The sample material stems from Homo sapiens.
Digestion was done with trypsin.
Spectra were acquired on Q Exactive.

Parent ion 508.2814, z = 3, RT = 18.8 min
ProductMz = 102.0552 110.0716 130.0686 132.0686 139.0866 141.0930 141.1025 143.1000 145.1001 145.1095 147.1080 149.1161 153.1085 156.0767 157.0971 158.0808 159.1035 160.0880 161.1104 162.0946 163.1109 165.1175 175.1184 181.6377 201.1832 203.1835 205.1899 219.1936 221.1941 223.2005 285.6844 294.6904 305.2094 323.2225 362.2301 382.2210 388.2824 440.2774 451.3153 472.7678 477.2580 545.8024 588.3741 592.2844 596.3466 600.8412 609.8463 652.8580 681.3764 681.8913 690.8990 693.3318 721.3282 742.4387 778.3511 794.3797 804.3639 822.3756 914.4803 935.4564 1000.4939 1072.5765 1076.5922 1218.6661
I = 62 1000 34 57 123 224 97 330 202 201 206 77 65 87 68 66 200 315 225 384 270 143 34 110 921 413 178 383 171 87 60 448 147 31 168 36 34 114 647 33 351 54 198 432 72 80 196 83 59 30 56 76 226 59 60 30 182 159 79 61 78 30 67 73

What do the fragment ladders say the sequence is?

The 3+ precursor ion, m/z 508.2814, has neutral mass 1521.822 Da.

b ladder, read from the N-terminal end, beginning with a proton (1.007):
b1 362.2301: +361.2228 = G with the terminal +304.21
b2 477.2580: +115.0279 = D
b3 592.2844: +115.0264 = D
b4 721.3282: +129.0438 = E
b5 822.3756: +101.0474 = T
b6 935.4564: +113.0808 = L/I
From the final b ion to the full peptide (MH+, water subtracted): 569.36 = a gap consistent with H + K(+304.21)

Partial sequence: [iTRAQ8plex]-GDDETL<gap 569.36>. Mass does not tell L from I, so L stands for either.

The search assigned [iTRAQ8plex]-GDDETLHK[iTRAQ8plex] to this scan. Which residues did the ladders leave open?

569.36: HK[iTRAQ8plex], 569.359 by calculation
Its calculated mass is 1521.825 Da, and the precursor gives 1521.822.

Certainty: near certain, 99%
Fragment matches:
| m/z | ion |
|---|---|
| 451.3153 | y1 |
| 588.3741 | y2 |
| 294.6904 | y2(2+) |
| 362.2301 | b1 |
| 477.2580 | b2 |
| 592.2844 | b3 |
| 721.3282 | b4 |
| 822.3756 | b5 |
| 935.4564 | b6 |
| 804.3639 | b5-H2O |
| 693.3318 | a4 |
| 794.3797 | a5 |
| 102.0552 | Imm-E |
| 110.0716 | Imm-H |
| 305.2094 | intact tag |